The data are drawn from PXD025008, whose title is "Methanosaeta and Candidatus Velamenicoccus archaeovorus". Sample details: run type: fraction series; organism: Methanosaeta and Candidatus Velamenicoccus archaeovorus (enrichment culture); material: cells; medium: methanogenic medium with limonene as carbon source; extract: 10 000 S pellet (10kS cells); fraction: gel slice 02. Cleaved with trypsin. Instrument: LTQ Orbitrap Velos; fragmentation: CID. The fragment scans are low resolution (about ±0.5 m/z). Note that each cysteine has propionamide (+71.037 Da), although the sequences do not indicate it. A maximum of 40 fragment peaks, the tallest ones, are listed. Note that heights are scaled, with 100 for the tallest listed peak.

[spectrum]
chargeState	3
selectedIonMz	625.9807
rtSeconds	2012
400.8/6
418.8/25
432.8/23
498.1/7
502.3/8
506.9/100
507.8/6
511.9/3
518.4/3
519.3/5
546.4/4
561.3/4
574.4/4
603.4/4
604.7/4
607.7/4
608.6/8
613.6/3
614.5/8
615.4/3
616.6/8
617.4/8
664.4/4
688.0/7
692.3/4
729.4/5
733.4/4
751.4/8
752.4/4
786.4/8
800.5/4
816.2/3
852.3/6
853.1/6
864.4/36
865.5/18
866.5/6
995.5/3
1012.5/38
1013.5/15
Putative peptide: TAMKDM[Oxidation]GLPDANIQQVK [low] or TAM[Oxidation]KDMGLPDANIQQVK [low]
The site of the modification is ambiguous.
Fragment assignments for the leading candidate:
mz,ion
432.8,b8++
502.3,y4
506.9,y9++
574.4,b11++
688.0,b13++
729.4,y6
733.4,b7-H2O
751.4,b7
752.4,b7 iso1
800.5,y7
864.4,b8
995.5,y9-NH3
1012.5,y9
1013.5,y9 iso1